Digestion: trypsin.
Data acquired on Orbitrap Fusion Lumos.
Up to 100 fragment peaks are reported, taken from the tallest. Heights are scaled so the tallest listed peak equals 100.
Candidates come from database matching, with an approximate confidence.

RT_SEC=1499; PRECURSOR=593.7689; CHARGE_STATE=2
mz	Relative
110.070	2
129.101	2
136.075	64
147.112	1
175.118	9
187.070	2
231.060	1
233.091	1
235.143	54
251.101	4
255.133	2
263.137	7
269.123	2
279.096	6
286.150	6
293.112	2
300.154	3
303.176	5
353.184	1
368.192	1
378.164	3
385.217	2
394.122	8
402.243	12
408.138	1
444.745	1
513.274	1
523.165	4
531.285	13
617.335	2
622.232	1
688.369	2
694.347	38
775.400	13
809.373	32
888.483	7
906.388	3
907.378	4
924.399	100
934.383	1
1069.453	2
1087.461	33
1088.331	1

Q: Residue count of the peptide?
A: Residues: 9.

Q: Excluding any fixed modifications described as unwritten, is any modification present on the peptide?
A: None.

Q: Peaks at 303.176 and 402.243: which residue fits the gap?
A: For a gap of 99.067, the match is valine (V), with residue mass 99.068.

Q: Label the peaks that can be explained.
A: 924.399 = y7+ | 136.075 = Y immonium | 235.143 = a2+ | 694.347 = y5+ | 1087.461 = y8+ | 809.373 = y6+ | 531.285 = y4+ | 402.243 = y3+ | 175.118 = y1+ | 394.122 = internal-YDD | 263.137 = b2+ | 279.096 = internal-YD | 286.150 = y2-NH3+ | 303.176 = y2+ | 523.165 = internal-DDYE | 907.378 = y7-NH3+ | 251.101 = internal-YD-CO | 906.388 = y7-H2O+ | 378.164 = b3+ | 1069.453 = y8-H2O+ | 293.112 = internal-YE | 385.217 = y3-NH3+ | 231.060 = internal-DD | 408.138 = internal-DYE | 513.274 = y4-H2O+

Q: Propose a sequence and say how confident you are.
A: VYDDYEVQR (very high)